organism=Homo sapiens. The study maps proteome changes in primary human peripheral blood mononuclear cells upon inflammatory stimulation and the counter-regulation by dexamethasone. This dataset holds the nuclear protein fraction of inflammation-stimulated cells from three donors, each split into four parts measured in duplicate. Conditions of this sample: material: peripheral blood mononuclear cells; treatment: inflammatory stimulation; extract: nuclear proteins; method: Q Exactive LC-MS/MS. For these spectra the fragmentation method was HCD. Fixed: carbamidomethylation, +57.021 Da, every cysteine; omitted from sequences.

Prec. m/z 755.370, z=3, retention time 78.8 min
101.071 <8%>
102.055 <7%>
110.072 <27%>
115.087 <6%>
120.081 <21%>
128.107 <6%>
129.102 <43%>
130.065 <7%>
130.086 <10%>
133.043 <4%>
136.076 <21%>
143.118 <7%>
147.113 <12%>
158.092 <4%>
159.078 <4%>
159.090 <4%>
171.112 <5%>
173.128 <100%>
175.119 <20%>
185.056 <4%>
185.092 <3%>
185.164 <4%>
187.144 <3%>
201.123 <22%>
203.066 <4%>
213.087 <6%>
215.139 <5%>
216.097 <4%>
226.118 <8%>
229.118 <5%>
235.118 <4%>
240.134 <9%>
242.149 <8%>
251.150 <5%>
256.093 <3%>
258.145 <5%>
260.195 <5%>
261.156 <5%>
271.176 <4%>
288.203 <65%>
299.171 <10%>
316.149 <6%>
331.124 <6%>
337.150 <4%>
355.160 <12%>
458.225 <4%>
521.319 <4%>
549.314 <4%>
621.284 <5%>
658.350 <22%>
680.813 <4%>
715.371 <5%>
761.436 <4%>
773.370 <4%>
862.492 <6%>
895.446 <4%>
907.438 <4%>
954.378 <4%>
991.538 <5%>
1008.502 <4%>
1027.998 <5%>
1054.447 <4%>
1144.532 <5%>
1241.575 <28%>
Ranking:
* SIDSAGIQLHPGENADSPADIR picked at isotope +1 [probable]
Share of listed intensity explained: 61%
From protein: Transcription factor Sp3 (SP3, Q02447)
Protein's organism: Homo sapiens
Order not fixed by the main ion series: S1-I2, S4-A5, G6-H10, G12-A15, S17-D20
Assigned peaks:
101.071 <8%> <imm. Q>
102.055 <7%> <imm. E>
110.072 <27%> <imm. H>
115.087 <6%> <none>
120.081 <21%> <none>
128.107 <6%> <none>
129.102 <43%> <none>
130.065 <7%> <none>
130.086 <10%> <none>
133.043 <4%> <none>
136.076 <21%> <none>
143.118 <7%> <int. GI-CO>
147.113 <12%> <none>
158.092 <4%> <y1-NH3>
159.078 <4%> <int. SA>
159.090 <4%> <none>
171.112 <5%> <int. GI>
173.128 <100%> <a2>
175.119 <20%> <y1>
185.056 <4%> <int. DS-H2O>
185.092 <3%> <int. SP>
185.164 <4%> <none>
187.144 <3%> <none>
201.123 <22%> <b2>
203.066 <4%> <int. DS>
213.087 <6%> <none>
215.139 <5%> <none>
216.097 <4%> <int. SAG>
226.118 <8%> <none>
229.118 <5%> <int. ID>
235.118 <4%> <int. HP>
240.134 <9%> <none>
242.149 <8%> <int. IQ>
251.150 <5%> <int. LH>
256.093 <3%> <none>
258.145 <5%> <none>
260.195 <5%> <none>
261.156 <5%> <none>
271.176 <4%> <y2-NH3>
288.203 <65%> <y2>
299.171 <10%> <int. GIQ>
316.149 <6%> <b3>
331.124 <6%> <int. DSAG>
337.150 <4%> <none>
355.160 <12%> <none>
458.225 <4%> <none>
521.319 <4%> <none>
549.314 <4%> <none>
621.284 <5%> <y12 2+>
658.350 <22%> <y6>
680.813 <4%> <y13-H2O 2+>
715.371 <5%> <none>
761.436 <4%> <none>
773.370 <4%> <y7>
862.492 <6%> <none>
895.446 <4%> <y17 2+>
907.438 <4%> <none>
954.378 <4%> <none>
991.538 <5%> <none>
1008.502 <4%> <none>
1027.998 <5%> <none>
1054.447 <4%> <none>
1144.532 <5%> <y11>
1241.575 <28%> <y12>